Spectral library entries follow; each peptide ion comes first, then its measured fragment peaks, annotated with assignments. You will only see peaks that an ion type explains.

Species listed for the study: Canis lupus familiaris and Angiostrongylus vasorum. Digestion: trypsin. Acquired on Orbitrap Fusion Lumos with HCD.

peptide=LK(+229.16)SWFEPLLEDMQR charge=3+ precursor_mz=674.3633
(120.080,27%) = imm(F)
(159.091,29%) = imm(W)
(175.118,18%) = y1
(183.148,31%) = int(PL-CO)
(211.143,21%) = int(PL)
(230.170,46%) = whole tag
(245.076,9%) = int(ED)
(246.123,26%) = int(SW-CO)
(249.122,8%) = int(FE-CO)
(274.117,9%) = int(SW)
(277.118,14%) = int(FE)
(286.150,7%) = y2-NH3
(434.217,39%) = y3
(471.349,20%) = b2
(549.244,14%) = y4
(558.380,31%) = b3
(631.378,9%) = int(K(+229.16)SW)
(678.287,31%) = y5
(716.464,26%) = a4
(744.460,17%) = b4
(791.370,49%) = y6
(904.454,31%) = y7
(992.573,11%) = a6
(1001.506,100%) = y8
(1020.569,18%) = b6
(1112.534,12%) = y9-H2O
(1130.552,22%) = y9
(1277.617,14%) = y10
ID confidence: 99%

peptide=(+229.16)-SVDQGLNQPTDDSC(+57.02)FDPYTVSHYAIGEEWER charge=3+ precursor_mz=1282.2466
(110.071,14%) = imm(H)
(136.075,7%) = imm(Y)
(171.112,9%) = int(GL)
(175.118,24%) = y1
(225.098,22%) = int(SH)
(230.170,27%) = whole tag
(233.128,28%) = int(PY-CO)
(243.108,6%) = int(NQ)
(248.069,7%) = int(SC(+57.02))
(261.123,16%) = int(PY)
(289.207,6%) = a1
(301.129,8%) = int(HY)
(314.134,12%) = int(PTD)
(317.202,29%) = b1
(344.160,18%) = int(PYT-H2O)
(362.170,20%) = int(PYT)
(388.161,12%) = int(SHY)
(388.275,10%) = a2
(416.270,27%) = b2
(423.132,12%) = int(C(+57.02)FD)
(429.161,25%) = int(PTDD)
(459.197,11%) = int(SHYA)
(490.240,22%) = y3
(516.192,8%) = int(PTDDS)
(531.296,100%) = b3
(619.283,17%) = y4
(631.361,9%) = a4
(659.355,44%) = b4
(685.328,7%) = int(PYTVSH)
(716.376,75%) = b5
(748.324,7%) = y5
(801.465,29%) = a6
(805.346,51%) = y6
(829.460,60%) = b6
(915.508,11%) = a7
(918.430,30%) = y7
(919.431,33%) = y7 13C
(926.479,6%) = b7-NH3
(943.503,79%) = b7
(989.466,69%) = y8
(1043.566,23%) = a8
(1054.536,10%) = b8-NH3
(1055.536,10%) = b8-NH3 13C
(1071.561,65%) = b8
(1152.529,68%) = y9
(1289.586,35%) = y10
(1376.619,44%) = y11
(1377.621,48%) = y11 13C
(1384.688,7%) = b11
(1475.687,17%) = y12
(1576.735,11%) = y13
(1577.738,17%) = y13 13C
(1836.848,17%) = y15
(1837.849,29%) = y15 13C
ID confidence: 99%

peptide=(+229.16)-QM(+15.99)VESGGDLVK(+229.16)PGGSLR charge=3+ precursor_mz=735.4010
(175.118,35%) = y1
(230.170,60%) = whole tag
(288.203,9%) = y2
(432.256,6%) = y4
(472.298,8%) = y7++
(489.277,9%) = y5
(521.831,11%) = y8++
(569.304,15%) = y6-NH3
(570.418,7%) = int(LVK(+229.16))
(578.374,80%) = y9++
(586.330,100%) = y6
(692.908,18%) = y12++
(791.939,13%) = y14-H2O++
(800.945,57%) = y14++
(850.479,79%) = y15++
(926.559,9%) = y7-NH3
(943.587,28%) = y7
(1015.558,9%) = b16++
(1042.653,8%) = y8
(1155.741,15%) = y9
(1384.802,6%) = y12
(1385.816,7%) = y12 13C
(1471.836,13%) = y13
(1600.883,7%) = y14
ID confidence: 90%

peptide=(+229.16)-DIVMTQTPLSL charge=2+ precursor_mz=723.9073
(183.148,72%) = int(PL-CO)
(201.122,12%) = y2-H2O
(211.143,42%) = int(PL)
(212.102,9%) = int(TQ-H2O)
(219.133,16%) = y2
(230.113,7%) = int(TQ)
(230.169,19%) = whole tag
(298.175,30%) = int(PLS)
(345.196,31%) = b1
(429.270,17%) = y4
(430.286,16%) = a2
(458.281,43%) = b2
(529.352,7%) = a3
(557.348,81%) = b3
(688.389,100%) = b4
(771.426,30%) = b5-H2O
(789.436,36%) = b5
(889.502,18%) = a6
(899.483,18%) = b6-H2O
(917.494,69%) = b6
(990.546,12%) = a7
(1000.530,24%) = b7-H2O
(1018.543,32%) = b7
ID confidence: 99%